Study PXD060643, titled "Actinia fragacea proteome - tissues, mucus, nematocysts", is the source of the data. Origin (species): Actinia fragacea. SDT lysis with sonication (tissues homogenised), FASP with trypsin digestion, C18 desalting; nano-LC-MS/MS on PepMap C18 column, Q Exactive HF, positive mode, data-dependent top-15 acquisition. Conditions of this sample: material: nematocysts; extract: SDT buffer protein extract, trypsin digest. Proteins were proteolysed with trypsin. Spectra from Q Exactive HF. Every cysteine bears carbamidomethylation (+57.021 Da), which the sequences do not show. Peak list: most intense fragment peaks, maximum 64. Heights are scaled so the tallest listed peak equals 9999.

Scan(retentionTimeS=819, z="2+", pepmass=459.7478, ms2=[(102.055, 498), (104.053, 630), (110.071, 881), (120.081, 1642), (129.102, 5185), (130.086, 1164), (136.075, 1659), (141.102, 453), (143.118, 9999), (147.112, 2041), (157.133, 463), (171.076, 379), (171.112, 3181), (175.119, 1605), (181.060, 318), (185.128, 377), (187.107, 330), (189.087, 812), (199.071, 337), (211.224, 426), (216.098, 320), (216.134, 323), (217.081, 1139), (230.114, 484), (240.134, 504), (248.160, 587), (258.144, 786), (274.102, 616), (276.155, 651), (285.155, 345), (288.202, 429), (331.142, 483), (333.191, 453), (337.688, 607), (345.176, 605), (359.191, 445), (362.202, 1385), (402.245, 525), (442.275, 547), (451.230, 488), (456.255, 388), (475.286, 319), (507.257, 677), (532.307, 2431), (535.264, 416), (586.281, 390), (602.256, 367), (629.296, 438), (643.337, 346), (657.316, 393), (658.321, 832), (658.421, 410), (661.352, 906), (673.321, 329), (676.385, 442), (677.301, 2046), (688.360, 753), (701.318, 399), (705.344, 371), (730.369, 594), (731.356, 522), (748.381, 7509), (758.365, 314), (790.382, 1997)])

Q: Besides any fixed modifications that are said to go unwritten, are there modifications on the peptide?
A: None to report.

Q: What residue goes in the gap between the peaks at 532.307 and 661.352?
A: Gap: 129.045 | Match: glutamate (E) | Residue mass: 129.043

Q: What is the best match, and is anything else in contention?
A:
- KEEKQEK [98%]

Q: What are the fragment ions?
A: y1 = 147.11; y2 = 276.16; y4 = 532.31; y5 = 661.35; b2 = 258.14; b5 = 643.34; y1-H2O = 129.10; y1-NH3 = 130.09; b2-H2O = 240.13; a3 = 359.19; prec-NH3++ = 451.23; E immonium = 102.06

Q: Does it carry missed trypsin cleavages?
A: The count is 2, after K1 and K4.